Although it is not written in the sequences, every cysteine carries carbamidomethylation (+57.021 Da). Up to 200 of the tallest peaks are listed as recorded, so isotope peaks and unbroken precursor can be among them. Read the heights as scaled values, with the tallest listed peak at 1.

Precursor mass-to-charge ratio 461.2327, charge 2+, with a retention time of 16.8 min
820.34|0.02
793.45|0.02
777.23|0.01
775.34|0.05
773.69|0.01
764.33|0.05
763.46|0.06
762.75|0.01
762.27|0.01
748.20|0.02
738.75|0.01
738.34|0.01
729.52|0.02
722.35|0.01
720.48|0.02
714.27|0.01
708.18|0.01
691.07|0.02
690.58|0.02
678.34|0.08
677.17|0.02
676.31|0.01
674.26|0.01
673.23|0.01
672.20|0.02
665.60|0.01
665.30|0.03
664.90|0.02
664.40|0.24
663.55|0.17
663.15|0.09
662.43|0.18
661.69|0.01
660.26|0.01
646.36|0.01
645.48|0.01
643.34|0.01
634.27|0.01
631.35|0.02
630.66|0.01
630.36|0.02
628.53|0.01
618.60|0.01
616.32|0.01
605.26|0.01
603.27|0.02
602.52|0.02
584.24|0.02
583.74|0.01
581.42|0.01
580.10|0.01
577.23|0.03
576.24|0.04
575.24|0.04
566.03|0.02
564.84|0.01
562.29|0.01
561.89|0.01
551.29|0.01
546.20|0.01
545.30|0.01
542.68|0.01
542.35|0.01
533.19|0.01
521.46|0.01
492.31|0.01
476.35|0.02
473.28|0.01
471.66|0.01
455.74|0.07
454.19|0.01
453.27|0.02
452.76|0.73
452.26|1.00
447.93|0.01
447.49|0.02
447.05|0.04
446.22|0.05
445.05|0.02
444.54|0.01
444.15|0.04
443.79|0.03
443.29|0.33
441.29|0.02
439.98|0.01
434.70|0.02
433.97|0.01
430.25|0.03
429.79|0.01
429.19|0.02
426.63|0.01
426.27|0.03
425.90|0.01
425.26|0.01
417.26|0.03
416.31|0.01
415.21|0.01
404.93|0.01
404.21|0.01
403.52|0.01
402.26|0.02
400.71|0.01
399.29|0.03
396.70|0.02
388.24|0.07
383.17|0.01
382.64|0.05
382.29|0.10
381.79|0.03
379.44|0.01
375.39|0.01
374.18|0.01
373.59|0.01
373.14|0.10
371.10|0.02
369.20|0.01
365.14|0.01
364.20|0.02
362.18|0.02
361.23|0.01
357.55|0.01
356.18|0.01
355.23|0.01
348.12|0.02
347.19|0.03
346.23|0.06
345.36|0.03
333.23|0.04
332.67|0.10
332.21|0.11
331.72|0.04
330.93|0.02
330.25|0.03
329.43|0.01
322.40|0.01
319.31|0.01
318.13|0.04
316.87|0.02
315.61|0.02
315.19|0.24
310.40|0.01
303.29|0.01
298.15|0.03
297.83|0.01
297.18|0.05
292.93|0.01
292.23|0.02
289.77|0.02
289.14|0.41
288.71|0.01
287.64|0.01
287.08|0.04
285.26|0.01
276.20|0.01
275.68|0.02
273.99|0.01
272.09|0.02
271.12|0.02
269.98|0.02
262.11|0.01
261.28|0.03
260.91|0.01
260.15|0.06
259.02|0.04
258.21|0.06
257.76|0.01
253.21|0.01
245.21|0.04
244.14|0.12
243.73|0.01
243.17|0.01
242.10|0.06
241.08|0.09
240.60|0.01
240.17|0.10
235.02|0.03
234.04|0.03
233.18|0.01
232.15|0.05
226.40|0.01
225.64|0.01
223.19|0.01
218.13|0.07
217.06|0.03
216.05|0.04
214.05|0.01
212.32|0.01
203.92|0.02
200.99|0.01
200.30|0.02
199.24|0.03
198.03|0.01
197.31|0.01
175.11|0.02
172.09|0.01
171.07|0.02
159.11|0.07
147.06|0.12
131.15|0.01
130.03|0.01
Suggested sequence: TGTSETLGR (confidence 99%)
PTMs: none
Formula: C36H64N12O16
Backbone bonds with an ion: 5 of 8
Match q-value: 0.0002
Measured neutral mass: 920.451 Da
Order not fixed by the main ion series: T1-G2, S4-E5, L7-G8
Identified fragments: 175.11 -> y1 +R; 345.36 -> y3 +LG; 446.22 -> y4 +T; 662.43 -> y6 +SE; 763.46 -> y7 +T; 382.29 -> y7(2+); 159.11 -> b2 +TG; 260.15 -> b3 +T; 476.35 -> b5 +SE; 452.26 -> precursor-H2O(2+)

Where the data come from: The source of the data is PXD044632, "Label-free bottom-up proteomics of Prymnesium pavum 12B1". Taxonomy: Prymnesium parvum. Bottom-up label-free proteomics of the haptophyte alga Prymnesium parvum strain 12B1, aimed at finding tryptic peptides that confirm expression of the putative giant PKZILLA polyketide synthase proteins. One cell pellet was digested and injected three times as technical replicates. Lyophilized cells lysed in urea/SDS buffer, sonicated, reduced (DTT), alkylated (IAA), trypsin digested; nanoLC C18 (150 mm) 183-min gradient, Orbitrap Fusion positive mode, data-dependent HCD with ion-trap MS2. Sample details: strain: 12B1; material: lyophilized cell pellet; extract: tryptic peptides (urea/SDS lysate). The protein sample was treated with trypsin for digestion. Spectra were acquired by CID fragmentation; the instrument was Orbitrap Fusion. Fragment masses are of low resolution, good to about 0.5 m/z.